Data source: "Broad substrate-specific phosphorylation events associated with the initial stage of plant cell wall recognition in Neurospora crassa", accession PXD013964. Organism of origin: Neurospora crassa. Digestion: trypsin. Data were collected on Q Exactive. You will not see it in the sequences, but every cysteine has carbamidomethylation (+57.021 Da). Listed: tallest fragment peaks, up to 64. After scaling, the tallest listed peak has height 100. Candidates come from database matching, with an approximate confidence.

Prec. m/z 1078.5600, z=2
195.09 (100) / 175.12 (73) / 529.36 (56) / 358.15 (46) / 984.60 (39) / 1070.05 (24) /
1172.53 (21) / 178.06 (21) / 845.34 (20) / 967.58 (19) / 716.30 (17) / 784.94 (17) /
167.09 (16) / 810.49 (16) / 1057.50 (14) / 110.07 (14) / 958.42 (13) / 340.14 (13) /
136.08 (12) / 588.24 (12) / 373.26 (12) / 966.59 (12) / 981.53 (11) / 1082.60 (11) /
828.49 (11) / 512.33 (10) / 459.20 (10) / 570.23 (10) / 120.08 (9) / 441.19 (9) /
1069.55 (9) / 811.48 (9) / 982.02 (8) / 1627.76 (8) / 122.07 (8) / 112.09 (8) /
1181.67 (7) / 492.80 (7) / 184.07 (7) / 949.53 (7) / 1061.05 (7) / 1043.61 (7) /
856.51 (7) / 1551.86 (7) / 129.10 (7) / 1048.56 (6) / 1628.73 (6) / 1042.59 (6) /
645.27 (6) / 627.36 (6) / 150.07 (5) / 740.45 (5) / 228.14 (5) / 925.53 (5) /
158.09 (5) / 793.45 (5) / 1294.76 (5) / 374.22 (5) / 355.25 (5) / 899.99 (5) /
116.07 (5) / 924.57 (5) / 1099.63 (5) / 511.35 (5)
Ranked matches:
- GHYTEGAELVDQVLDVVRR - 99%
Modifications: none; Chemical formula: C93H150N28O31; Calculated monoisotopic mass: 2155.1022 Da; Precursor mass error: +1.5 ppm; Matched intensity: 78%; Bond coverage: 12 of 18; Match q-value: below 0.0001; Source protein: Tubulin beta chain (tub-2, P05220); Location: 104-122; Taxon: Neurospora crassa; Measured neutral mass: 2155.105 Da; Order not fixed by the main ion series: G1-H2, Q12-D15, V16-R18
Annotated peaks: y1 (175.12), y4 (529.36), y8 (984.60), y9 (1099.63), y14 2+ (784.94), y16 2+ (899.99), y17 2+ (981.53), b2 (195.09), b3 (358.15), b4 (459.20), b5 (588.24), b6 (645.27), b7 (716.30), b8 (845.34), b9 (958.42), b10 (1057.50), b11 (1172.53), b15 (1627.76), y1-NH3 (158.09), y4-H2O (511.35), y4-NH3 (512.33), y5-NH3 (627.36), y6-NH3 (740.45), y8-H2O (966.59), y8-NH3 (967.58), y9-NH3 (1082.60), y10-NH3 (1181.67), y11-NH3 (1294.76), y14-NH3 (1551.86), b3-H2O (340.14), b4-H2O (441.19), b5-H2O (570.23), a2 (167.09), precursor-H2O 2+ (1069.55), precursor-NH3 2+ (1070.05), internal QV (228.14), internal VVR (355.25), immonium H (110.07), immonium R-NH3 (112.09), immonium Y (136.08)